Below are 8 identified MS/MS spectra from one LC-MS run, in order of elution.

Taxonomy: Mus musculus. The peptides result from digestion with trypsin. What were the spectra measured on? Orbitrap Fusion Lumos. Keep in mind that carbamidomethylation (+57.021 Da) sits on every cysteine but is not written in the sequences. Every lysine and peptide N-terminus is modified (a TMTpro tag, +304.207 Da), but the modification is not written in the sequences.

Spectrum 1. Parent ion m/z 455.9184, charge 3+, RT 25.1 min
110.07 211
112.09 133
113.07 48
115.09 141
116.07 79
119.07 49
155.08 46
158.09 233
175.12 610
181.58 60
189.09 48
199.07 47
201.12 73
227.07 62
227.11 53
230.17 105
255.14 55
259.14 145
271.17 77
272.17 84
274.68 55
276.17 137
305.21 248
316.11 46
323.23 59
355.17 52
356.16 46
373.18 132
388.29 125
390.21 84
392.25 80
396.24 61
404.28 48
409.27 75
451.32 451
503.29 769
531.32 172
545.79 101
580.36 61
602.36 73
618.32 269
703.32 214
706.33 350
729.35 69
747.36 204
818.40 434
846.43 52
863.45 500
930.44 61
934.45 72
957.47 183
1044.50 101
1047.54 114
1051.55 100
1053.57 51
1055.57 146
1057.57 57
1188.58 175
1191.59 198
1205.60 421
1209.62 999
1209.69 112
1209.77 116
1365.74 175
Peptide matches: {"SRAEDLNTR": "99%"}
PTMs: only the fixed ones
Monoisotopic mass: 1364.7333 Da
Species: Mus musculus
Measured neutral mass: 1364.733 Da
Identified fragments:
y(1)	175.12
y(2)	276.17
y(3)	390.21
y(4)	503.29
y(5)	618.32
y(6)	747.36
y(7)	818.40
b(1)	392.25
b(2)(2+)	274.68
b(5)	863.45
b(7)(2+)	545.79
y(1)-NH3	158.09
y(2)-NH3	259.14
y(3)-NH3	373.18
y(6)-H2O	729.35
y(8)-NH3	957.47
b(2)-NH3	531.32
b(3)-NH3	602.36
b(5)-NH3	846.43
precursor	1365.74
AED internal	316.11
immonium R-NH3	112.09
whole tag	305.21

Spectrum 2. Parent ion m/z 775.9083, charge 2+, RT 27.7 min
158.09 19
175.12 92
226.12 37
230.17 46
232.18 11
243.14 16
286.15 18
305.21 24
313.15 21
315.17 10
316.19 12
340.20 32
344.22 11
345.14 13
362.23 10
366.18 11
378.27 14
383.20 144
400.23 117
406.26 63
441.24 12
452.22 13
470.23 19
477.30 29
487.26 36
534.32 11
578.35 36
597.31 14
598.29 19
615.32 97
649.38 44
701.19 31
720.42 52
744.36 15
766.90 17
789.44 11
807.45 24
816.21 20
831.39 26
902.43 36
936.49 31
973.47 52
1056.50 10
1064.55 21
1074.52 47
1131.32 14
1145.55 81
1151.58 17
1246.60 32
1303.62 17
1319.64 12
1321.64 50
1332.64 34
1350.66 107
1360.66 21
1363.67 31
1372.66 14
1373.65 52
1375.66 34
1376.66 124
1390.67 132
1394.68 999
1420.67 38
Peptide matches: {"TATAASEQSPGAR": "99%"}
PTMs: only the fixed ones
Monoisotopic mass: 1549.8021 Da
Species: Mus musculus
Measured neutral mass: 1549.802 Da
Identified fragments:
y(1)	175.12
y(4)	400.23
y(5)	487.26
y(6)	615.32
y(7)	744.36
y(8)	831.39
y(9)	902.43
y(10)	973.47
y(11)	1074.52
y(12)	1145.55
b(1)	406.26
b(2)	477.30
b(3)	578.35
b(4)	649.38
b(5)	720.42
b(6)	807.45
b(7)	936.49
b(8)	1064.55
b(9)	1151.58
y(1)-NH3	158.09
y(3)-NH3	286.15
y(4)-NH3	383.20
y(5)-NH3	470.23
y(6)-H2O	597.31
y(6)-NH3	598.29
y(11)-H2O	1056.50
b(6)-H2O	789.44
a(1)	378.27
precursor-H2O(2+)	766.90
PGA internal	226.12
QSP internal	313.15
ATAA internal	315.17
SEQ internal	345.14
whole tag	305.21

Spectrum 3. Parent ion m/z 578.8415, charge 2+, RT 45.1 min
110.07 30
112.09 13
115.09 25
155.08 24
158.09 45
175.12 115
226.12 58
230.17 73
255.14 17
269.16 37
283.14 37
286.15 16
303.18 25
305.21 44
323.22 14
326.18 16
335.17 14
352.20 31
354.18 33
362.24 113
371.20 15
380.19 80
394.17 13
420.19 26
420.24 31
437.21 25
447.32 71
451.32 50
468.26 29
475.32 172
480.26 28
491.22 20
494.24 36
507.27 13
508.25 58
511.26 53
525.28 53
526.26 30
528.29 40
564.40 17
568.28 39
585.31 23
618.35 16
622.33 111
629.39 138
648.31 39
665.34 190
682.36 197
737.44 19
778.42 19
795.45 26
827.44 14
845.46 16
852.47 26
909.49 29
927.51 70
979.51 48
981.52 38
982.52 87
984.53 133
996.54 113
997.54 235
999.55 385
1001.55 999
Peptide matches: {"GLPGPQGAR": "99%"}
PTMs: only the fixed ones
Monoisotopic mass: 1155.6685 Da
Species: Mus musculus
Measured neutral mass: 1155.668 Da
Identified fragments:
y(1)	175.12
y(3)	303.18
y(5)	528.29
y(6)	585.31
y(7)	682.36
y(8)	795.45
b(1)	362.24
b(2)	475.32
b(4)	629.39
y(1)-NH3	158.09
y(3)-NH3	286.15
y(5)-NH3	511.26
y(6)-NH3	568.28
y(7)-NH3	665.34
y(8)-NH3	778.42
a(2)	447.32
GPQ internal	283.14
PQGA internal	354.18
PGPQ internal	380.19
PGPQG internal	437.21
PGPQGA internal	508.25
immonium R-NH3	112.09
whole tag	305.21

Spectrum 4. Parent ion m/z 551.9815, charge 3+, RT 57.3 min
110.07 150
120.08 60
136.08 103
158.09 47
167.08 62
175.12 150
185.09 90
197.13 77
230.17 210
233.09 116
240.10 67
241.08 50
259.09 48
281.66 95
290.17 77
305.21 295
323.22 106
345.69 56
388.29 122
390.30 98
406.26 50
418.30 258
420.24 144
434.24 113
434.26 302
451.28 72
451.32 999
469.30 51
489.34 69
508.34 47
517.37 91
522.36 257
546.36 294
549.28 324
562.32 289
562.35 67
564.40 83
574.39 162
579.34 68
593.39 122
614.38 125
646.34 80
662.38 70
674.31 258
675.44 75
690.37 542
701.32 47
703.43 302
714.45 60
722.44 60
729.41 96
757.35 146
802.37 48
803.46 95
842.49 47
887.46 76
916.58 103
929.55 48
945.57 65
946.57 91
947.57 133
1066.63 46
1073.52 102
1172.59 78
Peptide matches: {"EQQLEEAAK": "99%"}
PTMs: only the fixed ones
Monoisotopic mass: 1652.9230 Da
Species: Mus musculus
Measured neutral mass: 1652.923 Da
Identified fragments:
y(1)	451.32
y(2)	522.36
y(3)	593.39
y(4)	722.44
b(1)	434.26
b(2)	562.32
b(3)	690.37
b(4)	803.46
a(1)	406.26
a(3)	662.38
whole tag	305.21

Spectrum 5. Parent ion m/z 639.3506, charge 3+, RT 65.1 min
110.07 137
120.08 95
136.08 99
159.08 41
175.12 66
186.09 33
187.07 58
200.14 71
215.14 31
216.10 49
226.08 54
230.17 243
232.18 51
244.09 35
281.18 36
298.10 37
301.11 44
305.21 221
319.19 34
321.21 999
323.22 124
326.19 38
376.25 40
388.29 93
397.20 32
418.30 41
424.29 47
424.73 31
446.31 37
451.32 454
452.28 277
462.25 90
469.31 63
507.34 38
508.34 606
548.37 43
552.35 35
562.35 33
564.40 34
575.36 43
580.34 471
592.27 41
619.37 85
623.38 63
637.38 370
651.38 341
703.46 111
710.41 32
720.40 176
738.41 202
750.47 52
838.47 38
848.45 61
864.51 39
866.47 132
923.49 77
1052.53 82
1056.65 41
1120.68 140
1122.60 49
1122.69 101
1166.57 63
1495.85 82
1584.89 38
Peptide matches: {"FQASQGENLEGK": "99%"}
PTMs: only the fixed ones
Monoisotopic mass: 1915.0296 Da
Species: Mus musculus
Measured neutral mass: 1915.030 Da
Identified fragments:
y(1)	451.32
y(2)	508.34
y(3)	637.38
y(3)(2+)	319.19
y(4)	750.47
y(5)	864.51
b(1)	452.28
b(2)	580.34
b(3)	651.38
b(4)	738.41
b(5)	866.47
b(6)	923.49
b(7)	1052.53
b(8)	1166.57
y(3)-H2O	619.37
b(4)-H2O	720.40
b(5)-H2O	848.45
a(1)	424.29
a(2)	552.35
a(3)	623.38
a(4)	710.41
a(5)	838.47
AS internal	159.08
QG internal	186.09
GE internal	187.07
SQ internal	216.10
EN-H2O internal	226.08
EN internal	244.09
GEN internal	301.11
immonium F	120.08
whole tag	305.21

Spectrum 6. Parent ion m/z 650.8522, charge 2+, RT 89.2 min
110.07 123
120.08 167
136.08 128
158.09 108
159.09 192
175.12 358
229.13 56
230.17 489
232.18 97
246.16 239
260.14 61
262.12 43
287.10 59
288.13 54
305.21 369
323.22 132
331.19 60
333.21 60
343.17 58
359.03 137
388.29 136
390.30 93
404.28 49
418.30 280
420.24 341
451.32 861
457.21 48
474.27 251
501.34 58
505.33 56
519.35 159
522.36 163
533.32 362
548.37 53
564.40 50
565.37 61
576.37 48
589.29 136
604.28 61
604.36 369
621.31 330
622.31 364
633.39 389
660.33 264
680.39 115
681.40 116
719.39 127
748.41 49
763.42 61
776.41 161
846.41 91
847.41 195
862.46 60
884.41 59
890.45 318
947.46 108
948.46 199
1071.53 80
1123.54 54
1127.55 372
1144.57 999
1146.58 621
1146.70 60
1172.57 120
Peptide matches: {"LFDFNNAR": "99%"}
PTMs: only the fixed ones
Monoisotopic mass: 1299.6896 Da
Species: Mus musculus
Measured neutral mass: 1299.690 Da
Identified fragments:
y(1)	175.12
y(2)	246.16
y(5)	621.31
b(1)	418.30
b(2)	565.37
b(3)	680.39
y(1)-NH3	158.09
y(2)-NH3	229.13
y(3)-NH3	343.17
y(4)-NH3	457.21
y(5)-NH3	604.28
a(1)	390.30
immonium F	120.08
whole tag	305.21

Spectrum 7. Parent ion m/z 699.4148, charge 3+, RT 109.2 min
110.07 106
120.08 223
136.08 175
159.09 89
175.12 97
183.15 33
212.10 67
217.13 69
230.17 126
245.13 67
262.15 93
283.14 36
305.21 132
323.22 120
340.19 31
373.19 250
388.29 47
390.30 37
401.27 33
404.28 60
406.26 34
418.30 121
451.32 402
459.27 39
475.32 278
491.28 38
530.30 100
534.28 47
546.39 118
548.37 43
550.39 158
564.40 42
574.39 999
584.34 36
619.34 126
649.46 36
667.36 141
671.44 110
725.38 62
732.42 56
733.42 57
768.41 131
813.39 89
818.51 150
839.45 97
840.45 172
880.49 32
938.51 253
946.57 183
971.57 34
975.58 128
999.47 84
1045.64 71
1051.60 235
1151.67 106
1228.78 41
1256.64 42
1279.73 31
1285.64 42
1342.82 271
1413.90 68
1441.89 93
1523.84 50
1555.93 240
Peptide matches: {"LGVPFQVLVATHAGLNR": "99%"}
PTMs: only the fixed ones
Monoisotopic mass: 2095.2227 Da
Species: Mus musculus
Measured neutral mass: 2095.223 Da
Identified fragments:
y(1)	175.12
y(4)	459.27
y(5)	530.30
y(6)	667.36
y(7)	768.41
y(8)	839.45
y(9)	938.51
y(10)	1051.60
b(1)	418.30
b(2)	475.32
b(3)	574.39
b(4)	671.44
b(5)	818.51
b(6)	946.57
b(7)	1045.64
a(1)	390.30
a(3)	546.39
PF-CO internal	217.13
PF internal	245.13
PFQ internal	373.19
immonium H	110.07
immonium F	120.08
whole tag	305.21

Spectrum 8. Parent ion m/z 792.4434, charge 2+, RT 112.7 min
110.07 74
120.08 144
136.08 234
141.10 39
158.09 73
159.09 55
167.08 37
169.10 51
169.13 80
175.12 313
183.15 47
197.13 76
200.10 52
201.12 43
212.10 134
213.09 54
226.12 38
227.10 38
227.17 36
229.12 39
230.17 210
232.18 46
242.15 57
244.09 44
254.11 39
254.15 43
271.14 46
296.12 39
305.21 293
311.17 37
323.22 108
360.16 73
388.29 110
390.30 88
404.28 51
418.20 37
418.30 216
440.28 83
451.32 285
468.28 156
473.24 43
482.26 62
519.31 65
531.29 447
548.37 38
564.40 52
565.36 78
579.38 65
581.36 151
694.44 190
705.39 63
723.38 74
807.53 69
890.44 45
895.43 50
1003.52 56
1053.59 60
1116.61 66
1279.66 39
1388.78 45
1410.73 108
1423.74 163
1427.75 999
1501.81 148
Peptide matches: {"YLLLMDLQDR": "99%"}
PTMs: only the fixed ones
Monoisotopic mass: 1582.8714 Da
Species: Mus musculus
Measured neutral mass: 1582.872 Da
Identified fragments:
y(1)	175.12
y(3)	418.20
y(4)	531.29
y(7)	890.44
y(8)	1003.52
y(9)	1116.61
b(1)	468.28
b(2)	581.36
b(3)	694.44
b(4)	807.53
b(6)	1053.59
y(1)-NH3	158.09
a(1)	440.28
LMD internal	360.16
LLMD internal	473.24
immonium Y	136.08
whole tag	305.21